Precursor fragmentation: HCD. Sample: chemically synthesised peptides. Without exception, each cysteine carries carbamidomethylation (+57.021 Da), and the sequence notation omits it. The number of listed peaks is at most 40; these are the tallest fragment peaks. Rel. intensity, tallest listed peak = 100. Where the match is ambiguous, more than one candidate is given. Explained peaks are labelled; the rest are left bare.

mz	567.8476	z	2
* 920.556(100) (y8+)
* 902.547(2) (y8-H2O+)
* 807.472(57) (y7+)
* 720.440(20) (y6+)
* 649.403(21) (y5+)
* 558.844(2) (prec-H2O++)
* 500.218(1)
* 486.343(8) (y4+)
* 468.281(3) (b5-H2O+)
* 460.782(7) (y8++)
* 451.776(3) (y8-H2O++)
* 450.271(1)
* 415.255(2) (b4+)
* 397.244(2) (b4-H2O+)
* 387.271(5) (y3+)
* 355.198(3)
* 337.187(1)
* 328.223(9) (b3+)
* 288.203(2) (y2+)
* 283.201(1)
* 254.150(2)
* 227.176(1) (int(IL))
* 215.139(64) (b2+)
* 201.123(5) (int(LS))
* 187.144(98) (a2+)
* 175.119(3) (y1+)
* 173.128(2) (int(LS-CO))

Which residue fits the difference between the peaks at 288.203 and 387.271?
The interval measures 99.068 and matches valine (V), residue mass 99.068.

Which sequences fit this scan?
{"TILSAYVVLR": "firm"}